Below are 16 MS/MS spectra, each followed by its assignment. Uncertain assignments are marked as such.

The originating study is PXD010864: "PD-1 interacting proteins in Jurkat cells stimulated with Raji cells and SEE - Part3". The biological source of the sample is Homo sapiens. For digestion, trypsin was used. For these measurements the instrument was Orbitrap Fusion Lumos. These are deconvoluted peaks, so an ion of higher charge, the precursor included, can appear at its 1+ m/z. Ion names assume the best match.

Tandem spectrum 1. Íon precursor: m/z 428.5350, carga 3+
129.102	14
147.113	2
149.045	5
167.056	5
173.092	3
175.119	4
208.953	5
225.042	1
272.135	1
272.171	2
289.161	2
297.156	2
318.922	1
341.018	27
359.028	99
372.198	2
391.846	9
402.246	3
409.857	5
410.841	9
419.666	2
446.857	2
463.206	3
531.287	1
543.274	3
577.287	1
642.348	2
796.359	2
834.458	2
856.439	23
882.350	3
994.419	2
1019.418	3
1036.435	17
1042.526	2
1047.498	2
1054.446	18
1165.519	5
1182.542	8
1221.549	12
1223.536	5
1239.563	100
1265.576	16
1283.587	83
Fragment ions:
- 175.119: y1
- 289.161: y2
- 402.246: y3
- 796.359: y6
- 463.206: y7^2+
- 1054.446: y8
- 1182.542: y9
- 882.350: b7
- 272.135: y2-NH3
- 1036.435: y8-H2O
- 1165.519: y9-NH3
- 1283.587: parent
First choice: TKEEINELNR with a calcium ion in place of two protons (+37.947 Da); the site is not settled
ID confidence: 40%
Lower-ranked matches: none of these [60%]

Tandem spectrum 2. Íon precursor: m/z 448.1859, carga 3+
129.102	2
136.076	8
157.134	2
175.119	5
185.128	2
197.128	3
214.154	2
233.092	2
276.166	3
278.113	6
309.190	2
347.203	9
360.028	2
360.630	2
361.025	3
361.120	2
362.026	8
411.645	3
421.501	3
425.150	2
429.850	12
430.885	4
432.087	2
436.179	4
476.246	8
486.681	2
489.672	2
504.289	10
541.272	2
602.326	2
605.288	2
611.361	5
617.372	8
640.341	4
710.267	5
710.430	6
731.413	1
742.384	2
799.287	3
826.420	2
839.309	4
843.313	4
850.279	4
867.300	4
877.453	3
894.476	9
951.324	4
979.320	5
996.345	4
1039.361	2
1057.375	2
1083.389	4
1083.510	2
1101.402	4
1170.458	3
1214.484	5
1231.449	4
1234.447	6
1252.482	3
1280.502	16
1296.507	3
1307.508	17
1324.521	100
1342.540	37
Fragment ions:
- 175.119: y1
- 276.166: y2
- 347.203: y3
- 476.246: y4
- 605.288: y5
- 843.313: y7
- 486.681: y8^2+
- 1101.402: y9
- 1214.484: y10
- 867.300: b7
- 996.345: b8
- 1083.389: y9-H2O
- 850.279: b7-NH3
- 979.320: b8-NH3
- 214.154: a2
- 839.309: a7
- 1342.540: parent
First choice: QLEEAEEEATR, carrying a calcium ion in place of two protons (+37.947 Da) at an undetermined site
ID confidence: 90%
Lower-ranked matches: none

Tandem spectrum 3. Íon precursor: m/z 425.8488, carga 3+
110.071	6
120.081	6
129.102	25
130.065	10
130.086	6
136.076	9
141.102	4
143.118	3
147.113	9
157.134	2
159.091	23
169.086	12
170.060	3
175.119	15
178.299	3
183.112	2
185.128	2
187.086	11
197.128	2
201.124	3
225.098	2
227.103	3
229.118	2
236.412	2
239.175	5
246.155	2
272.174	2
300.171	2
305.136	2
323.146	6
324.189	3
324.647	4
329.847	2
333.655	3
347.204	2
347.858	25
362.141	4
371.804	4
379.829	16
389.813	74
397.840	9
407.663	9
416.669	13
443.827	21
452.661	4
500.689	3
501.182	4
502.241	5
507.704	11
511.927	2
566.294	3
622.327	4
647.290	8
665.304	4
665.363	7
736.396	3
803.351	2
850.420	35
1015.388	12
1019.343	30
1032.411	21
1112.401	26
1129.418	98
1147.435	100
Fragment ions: none
First choice: no reliable match

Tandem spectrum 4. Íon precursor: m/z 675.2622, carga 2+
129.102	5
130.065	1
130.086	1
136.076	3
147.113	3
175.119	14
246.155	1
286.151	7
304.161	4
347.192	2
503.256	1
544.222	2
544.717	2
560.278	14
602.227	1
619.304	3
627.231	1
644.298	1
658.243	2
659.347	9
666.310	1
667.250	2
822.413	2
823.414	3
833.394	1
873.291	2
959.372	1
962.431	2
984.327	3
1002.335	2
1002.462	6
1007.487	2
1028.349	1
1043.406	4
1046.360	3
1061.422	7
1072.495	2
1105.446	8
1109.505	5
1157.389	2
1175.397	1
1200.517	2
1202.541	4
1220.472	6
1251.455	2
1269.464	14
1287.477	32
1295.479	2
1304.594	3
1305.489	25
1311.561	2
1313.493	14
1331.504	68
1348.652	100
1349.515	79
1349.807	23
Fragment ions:
- 175.119: y1
- 304.161: y2
- 1105.446: y8
- 1220.472: y9
- 1046.360: b8
- 1175.397: b9
- 286.151: y2-H2O
- 959.372: y7-H2O
- 544.222: y8-H2O^2+
- 544.717: y8-NH3^2+
- 602.227: y9-NH3^2+
- 1028.349: b8-H2O
- 1157.389: b9-H2O
- 1349.515: parent
- 136.076: imm. Y
First choice: EDQTEYLEER with a calcium ion in place of two protons (+37.947 Da) (unlocalised)
ID confidence: 40%
Lower-ranked matches: none of these [60%]

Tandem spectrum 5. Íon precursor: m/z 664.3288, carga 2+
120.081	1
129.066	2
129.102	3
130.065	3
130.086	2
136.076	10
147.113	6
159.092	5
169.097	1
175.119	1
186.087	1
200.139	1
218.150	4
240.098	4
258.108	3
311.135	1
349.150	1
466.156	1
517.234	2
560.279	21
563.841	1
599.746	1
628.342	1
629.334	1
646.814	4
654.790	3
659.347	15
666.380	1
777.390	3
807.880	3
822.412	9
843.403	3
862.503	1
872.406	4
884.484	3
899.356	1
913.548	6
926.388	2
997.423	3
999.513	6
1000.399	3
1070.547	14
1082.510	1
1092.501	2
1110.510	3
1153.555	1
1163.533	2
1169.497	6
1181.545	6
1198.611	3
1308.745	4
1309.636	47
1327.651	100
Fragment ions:
- 147.113: y1
- 218.150: y2
- 666.380: y6
- 884.484: y8
- 999.513: y9
- 1070.547: y10
- 1198.611: y11
- 258.108: b2
- 926.388: b8
- 997.423: b9
- 1110.510: b10
- 1181.545: b11
- 129.102: y1-H2O
- 130.086: y1-NH3
- 200.139: y2-H2O
- 240.098: b2-H2O
- 311.135: b3-H2O
- 1092.501: b10-H2O
- 1163.533: b11-H2O
- 1082.510: a10
- 1153.555: a11
- 1327.651: parent
- 120.081: imm. F
First choice: EQADFAIEALAK plus a sodium ion in place of a proton (+21.982 Da), site not determined
ID confidence: 65%
Lower-ranked matches: EQADFALEALAK and a sodium ion in place of a proton (+21.982 Da), position not fixed by the fragments [25%]

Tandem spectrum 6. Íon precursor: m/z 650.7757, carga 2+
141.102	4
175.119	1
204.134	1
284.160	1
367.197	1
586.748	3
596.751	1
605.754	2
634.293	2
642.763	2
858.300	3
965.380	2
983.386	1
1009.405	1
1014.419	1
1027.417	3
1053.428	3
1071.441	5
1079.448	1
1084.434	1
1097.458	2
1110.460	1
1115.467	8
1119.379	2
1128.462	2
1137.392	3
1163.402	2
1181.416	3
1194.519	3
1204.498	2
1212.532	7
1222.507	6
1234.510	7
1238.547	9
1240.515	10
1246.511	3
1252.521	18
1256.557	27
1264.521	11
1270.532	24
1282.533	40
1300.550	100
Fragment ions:
- 175.119: y1
- 634.293: y8
- 858.300: y10
- 1300.550: parent
First choice: SLLEGEGSSGGGGR with a calcium ion in place of two protons (+37.947 Da) (unlocalised)
ID confidence: 35%
Lower-ranked matches: none of these [65%]

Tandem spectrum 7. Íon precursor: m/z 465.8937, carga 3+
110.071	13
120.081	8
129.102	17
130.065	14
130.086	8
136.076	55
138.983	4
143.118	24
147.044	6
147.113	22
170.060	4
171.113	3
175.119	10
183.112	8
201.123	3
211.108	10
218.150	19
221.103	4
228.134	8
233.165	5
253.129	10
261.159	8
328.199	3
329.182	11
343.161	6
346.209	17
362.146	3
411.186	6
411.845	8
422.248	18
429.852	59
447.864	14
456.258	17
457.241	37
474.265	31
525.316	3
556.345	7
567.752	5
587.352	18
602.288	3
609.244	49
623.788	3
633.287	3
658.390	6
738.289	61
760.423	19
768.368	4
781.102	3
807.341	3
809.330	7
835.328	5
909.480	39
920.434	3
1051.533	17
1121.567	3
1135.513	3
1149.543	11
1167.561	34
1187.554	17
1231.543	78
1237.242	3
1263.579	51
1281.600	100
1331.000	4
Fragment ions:
- 147.113: y1
- 218.150: y2
- 346.209: y3
- 474.265: y4
- 587.352: y5
- 658.390: y6
- 228.134: b2
- 343.161: b3
- 609.244: b5
- 738.289: b6
- 809.330: b7
- 129.102: y1-H2O
- 130.086: y1-NH3
- 201.123: y2-NH3
- 328.199: y3-H2O
- 329.182: y3-NH3
- 456.258: y4-H2O
- 457.241: y4-NH3
- 633.287: y11-NH3^2+
- 211.108: b2-NH3
- 1231.543: b11-H2O
First choice: LNDLEEALQQAK, carrying an aluminium ion in place of three protons (+23.958 Da) at an undetermined site
ID confidence: 90%
Lower-ranked matches: none

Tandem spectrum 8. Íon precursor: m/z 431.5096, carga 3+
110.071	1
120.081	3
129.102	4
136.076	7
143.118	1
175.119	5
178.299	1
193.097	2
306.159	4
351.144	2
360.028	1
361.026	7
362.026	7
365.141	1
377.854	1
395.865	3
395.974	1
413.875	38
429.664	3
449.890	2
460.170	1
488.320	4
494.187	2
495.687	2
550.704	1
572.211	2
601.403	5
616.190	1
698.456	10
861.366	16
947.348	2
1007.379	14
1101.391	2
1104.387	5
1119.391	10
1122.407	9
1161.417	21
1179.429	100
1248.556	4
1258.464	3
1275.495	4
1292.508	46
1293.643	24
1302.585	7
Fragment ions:
- 175.119: y1
- 306.159: y2
- 1007.379: y7
- 1122.407: y8
- 1179.429: y9
- 1104.387: y8-H2O
- 1161.417: y9-H2O
- 143.118: a2
- 1292.508: parent
- 136.076: imm. Y
First choice: LGDLYEEEMR plus a calcium ion in place of two protons (+37.947 Da), site not determined
ID confidence: 90%
Lower-ranked matches: none

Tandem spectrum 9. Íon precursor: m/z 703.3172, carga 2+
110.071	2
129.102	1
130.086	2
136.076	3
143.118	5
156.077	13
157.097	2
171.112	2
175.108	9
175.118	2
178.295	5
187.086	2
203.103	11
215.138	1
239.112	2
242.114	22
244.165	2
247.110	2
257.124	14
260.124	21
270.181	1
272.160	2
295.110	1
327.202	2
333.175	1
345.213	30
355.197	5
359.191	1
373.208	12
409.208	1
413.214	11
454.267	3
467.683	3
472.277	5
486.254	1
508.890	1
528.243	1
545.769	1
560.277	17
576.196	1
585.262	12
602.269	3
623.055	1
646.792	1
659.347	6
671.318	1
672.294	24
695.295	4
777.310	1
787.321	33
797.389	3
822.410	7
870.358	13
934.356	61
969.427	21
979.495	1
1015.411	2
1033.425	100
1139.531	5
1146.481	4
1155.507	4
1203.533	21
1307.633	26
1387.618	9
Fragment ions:
- 156.077: y1
- 257.124: y2
- 413.214: y4
- 528.243: y5
- 585.262: y6
- 672.294: y7
- 787.321: y8
- 934.356: y9
- 467.683: y9^2+
- 1033.425: y10
- 1203.533: y12
- 602.269: y12^2+
- 203.103: b2
- 260.124: b3
- 373.208: b4
- 472.277: b5
- 239.112: y2-H2O
- 870.358: y9-CH4SO
- 969.427: y10-CH4SO
- 1015.411: y10-H2O
- 1139.531: y12-CH4SO
- 242.114: b3-H2O
- 355.197: b4-H2O
- 454.267: b5-H2O
- 175.108: a2
- 345.213: a4
- 671.318: parent-CH4SO^2+
- 129.102: int. GV-CO
- 143.118: int. GI-CO
- 157.097: int. GV
- 171.112: int. GI
- 247.110: int. VM(+15.99)
- 270.181: int. GIV
- 272.160: int. TGI
- 110.071: imm. H
First choice: TTGIVM(+15.99)DSGDGVTH
ID confidence: 99%
Lower-ranked matches: none
Formula: C56H92N16O24S; Calculated monoisotopic mass: 1404.6191 Da; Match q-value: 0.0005; Cleavage: one end was not made by the enzyme

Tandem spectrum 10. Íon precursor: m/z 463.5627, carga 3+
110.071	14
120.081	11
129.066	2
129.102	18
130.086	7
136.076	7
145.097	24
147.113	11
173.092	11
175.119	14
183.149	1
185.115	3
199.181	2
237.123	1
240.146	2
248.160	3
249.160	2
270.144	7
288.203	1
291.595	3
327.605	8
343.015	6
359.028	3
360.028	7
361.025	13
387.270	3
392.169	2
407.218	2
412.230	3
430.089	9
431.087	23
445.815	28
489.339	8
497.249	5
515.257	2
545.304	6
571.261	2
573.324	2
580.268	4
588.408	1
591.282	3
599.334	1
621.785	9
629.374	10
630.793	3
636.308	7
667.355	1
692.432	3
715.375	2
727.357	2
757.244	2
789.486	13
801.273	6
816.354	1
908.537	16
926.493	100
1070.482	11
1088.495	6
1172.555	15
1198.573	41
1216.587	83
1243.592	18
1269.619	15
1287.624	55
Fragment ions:
- 147.113: y1
- 489.339: y4
- 588.408: y5
- 1216.587: y10
- 1287.624: y11
- 173.092: b2
- 801.273: b7
- 621.785: b11^2+
- 129.102: y1-H2O
- 130.086: y1-NH3
- 1198.573: y10-H2O
- 1269.619: y11-H2O
- 145.097: a2
- 120.081: imm. F
First choice: TAAENEFVTLKK and a calcium ion in place of two protons (+37.947 Da), position not fixed by the fragments
ID confidence: 35%
Lower-ranked matches: none of these [65%]

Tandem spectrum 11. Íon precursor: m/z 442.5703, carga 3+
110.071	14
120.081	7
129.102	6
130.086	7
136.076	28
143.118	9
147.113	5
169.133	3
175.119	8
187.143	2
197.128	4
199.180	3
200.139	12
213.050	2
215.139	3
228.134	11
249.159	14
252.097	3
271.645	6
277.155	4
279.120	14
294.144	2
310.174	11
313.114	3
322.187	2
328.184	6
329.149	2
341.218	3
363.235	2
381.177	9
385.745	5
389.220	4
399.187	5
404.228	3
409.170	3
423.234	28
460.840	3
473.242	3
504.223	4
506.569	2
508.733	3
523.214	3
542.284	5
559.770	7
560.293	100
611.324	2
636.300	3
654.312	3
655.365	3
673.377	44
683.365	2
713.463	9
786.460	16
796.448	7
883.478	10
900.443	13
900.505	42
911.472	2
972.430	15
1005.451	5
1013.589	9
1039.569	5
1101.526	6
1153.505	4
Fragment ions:
- 175.119: y1
- 322.187: y2
- 423.234: y3
- 560.293: y4
- 673.377: y5
- 786.460: y6
- 900.505: y7
- 1013.589: y8
- 404.228: y10^3+
- 313.114: b3
- 542.284: y4-H2O
- 271.645: y4-H2O^2+
- 655.365: y5-H2O
- 328.184: y5-H2O^2+
- 883.478: y7-NH3
- 213.050: b2-NH3
- 409.170: b4-NH3
- 523.214: b5-NH3
- 636.300: b6-NH3
- 169.133: int. T(-18.01)I-CO
- 197.128: int. T(-18.01)I
- 200.139: int. IN-CO
- 228.134: int. IN
- 341.218: int. INL
- 110.071: imm. H
- 120.081: imm. F
First choice: DNT(-18.01)INLIHTFR
ID confidence: 80%
Lower-ranked matches: D(-18.01)NTINLIHTFR [5%]

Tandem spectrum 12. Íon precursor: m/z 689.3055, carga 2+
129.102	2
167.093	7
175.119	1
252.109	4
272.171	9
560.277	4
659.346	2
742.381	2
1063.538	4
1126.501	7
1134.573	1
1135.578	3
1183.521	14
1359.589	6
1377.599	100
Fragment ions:
- 175.119: y1
- 1126.501: y14
- 1183.521: y15
- 252.109: b2
- 167.093: a1
- 1377.599: parent
First choice: H(+57.02)GGGGGGFGGGGFGSR
ID confidence: 20%
Lower-ranked matches: (+57.02)-HGGGGGGFGGGGFGSR [15%]; none of these [65%]

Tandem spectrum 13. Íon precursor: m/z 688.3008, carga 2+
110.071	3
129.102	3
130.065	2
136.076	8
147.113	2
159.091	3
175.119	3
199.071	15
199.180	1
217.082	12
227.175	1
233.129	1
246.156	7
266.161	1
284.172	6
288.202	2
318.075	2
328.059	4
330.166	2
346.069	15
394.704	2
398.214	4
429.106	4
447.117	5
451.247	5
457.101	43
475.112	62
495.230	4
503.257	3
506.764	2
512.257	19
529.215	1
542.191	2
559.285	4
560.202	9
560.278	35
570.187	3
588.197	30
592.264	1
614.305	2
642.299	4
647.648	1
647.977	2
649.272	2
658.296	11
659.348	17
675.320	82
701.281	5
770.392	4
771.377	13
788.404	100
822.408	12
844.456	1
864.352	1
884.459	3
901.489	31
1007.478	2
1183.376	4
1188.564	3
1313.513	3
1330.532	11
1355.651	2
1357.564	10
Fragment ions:
- 147.113: y1
- 284.172: y2
- 398.214: y3
- 512.257: y4
- 675.320: y5
- 788.404: y6
- 394.704: y6^2+
- 901.489: y7
- 451.247: y7^2+
- 559.285: y9^2+
- 346.069: b3
- 475.112: b4
- 588.197: b5
- 701.281: b6
- 129.102: y1-H2O
- 266.161: y2-H2O
- 495.230: y4-NH3
- 658.296: y5-NH3
- 771.377: y6-NH3
- 884.459: y7-NH3
- 506.764: y8-H2O^2+
- 328.059: b3-H2O
- 457.101: b4-H2O
- 570.187: b5-H2O
- 318.075: a3
- 447.117: a4
- 560.202: a5
- 199.071: int. SE-H2O
- 199.180: int. IL-CO
- 217.082: int. SE
- 227.175: int. IL
- 330.166: int. SEI
- 529.215: int. YNNH
- 110.071: imm. H
- 136.076: imm. Y
First choice: C(+39.99)DSEILYNNHK
ID confidence: 75%
Lower-ranked matches: none of these [25%]

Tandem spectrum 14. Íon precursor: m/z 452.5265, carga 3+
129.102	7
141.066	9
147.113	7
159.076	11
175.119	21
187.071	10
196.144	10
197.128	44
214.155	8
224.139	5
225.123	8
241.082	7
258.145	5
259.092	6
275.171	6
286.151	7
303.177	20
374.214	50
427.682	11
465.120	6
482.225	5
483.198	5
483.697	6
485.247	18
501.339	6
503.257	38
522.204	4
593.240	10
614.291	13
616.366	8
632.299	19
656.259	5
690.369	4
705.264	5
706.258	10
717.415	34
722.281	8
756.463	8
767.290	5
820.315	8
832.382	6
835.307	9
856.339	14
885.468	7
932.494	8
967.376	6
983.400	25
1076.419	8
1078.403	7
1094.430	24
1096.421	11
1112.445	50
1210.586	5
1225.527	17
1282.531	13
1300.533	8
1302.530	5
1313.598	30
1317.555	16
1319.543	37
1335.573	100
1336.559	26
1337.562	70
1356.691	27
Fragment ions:
- 175.119: y1
- 303.177: y2
- 374.214: y3
- 503.257: y4
- 632.299: y5
- 856.339: y7
- 286.151: y2-NH3
- 485.247: y4-H2O
- 614.291: y5-H2O
- 767.290: y6-H2O
- 967.376: y8-H2O
- 1096.421: y9-H2O
- 224.139: b2-H2O
- 225.123: b2-NH3
- 482.225: b4-H2O
- 706.258: b6-H2O
- 835.307: b7-H2O
- 214.155: a2
First choice: QLEEAEEEAQR + an aluminium ion in place of three protons (+23.958 Da) (site open)
ID confidence: 90%
Lower-ranked matches: none

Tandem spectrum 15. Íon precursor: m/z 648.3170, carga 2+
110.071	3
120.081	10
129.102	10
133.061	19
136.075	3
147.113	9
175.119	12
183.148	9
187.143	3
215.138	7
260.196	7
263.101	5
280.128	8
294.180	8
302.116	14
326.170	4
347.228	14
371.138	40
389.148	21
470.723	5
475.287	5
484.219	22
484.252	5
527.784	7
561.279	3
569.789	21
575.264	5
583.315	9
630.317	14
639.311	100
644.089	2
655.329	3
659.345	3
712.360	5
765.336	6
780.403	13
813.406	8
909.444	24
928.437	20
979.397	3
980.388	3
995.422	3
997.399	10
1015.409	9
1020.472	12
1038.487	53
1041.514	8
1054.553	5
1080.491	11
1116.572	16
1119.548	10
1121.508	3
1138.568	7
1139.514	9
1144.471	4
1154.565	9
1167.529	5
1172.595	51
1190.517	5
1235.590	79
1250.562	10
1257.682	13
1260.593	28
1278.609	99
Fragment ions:
- 175.119: y1
- 909.444: y8
- 1038.487: y9
- 1167.529: y10
- 1121.508: b10
- 1020.472: y9-H2O
- 575.264: y10-H2O^2+
- 639.311: parent-H2O^2+
First choice: KEEELQAALAR, carrying a calcium ion in place of two protons (+37.947 Da) at an undetermined site
ID confidence: 40%
Lower-ranked matches: none of these [60%]

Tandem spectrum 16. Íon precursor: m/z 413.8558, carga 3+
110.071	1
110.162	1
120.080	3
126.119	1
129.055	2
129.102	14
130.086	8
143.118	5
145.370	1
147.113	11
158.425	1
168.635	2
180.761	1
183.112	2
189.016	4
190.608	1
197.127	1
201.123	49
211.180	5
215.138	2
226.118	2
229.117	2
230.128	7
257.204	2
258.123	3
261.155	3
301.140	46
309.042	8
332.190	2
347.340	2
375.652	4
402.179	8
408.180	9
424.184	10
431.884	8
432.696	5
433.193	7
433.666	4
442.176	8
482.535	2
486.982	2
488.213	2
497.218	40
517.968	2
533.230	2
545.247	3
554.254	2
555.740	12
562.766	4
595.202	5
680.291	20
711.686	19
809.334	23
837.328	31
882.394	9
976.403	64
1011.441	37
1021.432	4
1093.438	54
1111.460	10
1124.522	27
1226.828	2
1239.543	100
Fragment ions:
- 147.113: y1
- 261.155: y2
- 332.190: y3
- 882.394: y8
- 1011.441: y9
- 1124.522: y10
- 562.766: y10^2+
- 229.117: b2
- 837.328: b7
- 1093.438: b10
- 129.102: y1-H2O
- 130.086: y1-NH3
- 432.696: y8-H2O^2+
- 433.193: y8-NH3^2+
- 497.218: y9-H2O^2+
- 554.254: y10-NH3^2+
- 201.123: a2
- 809.334: a7
- 408.180: parent-NH3^3+
- 1239.543: parent
First choice: DLEAQIEAANK with a calcium ion in place of two protons (+37.947 Da); the site is not settled
ID confidence: 90%
Lower-ranked matches: none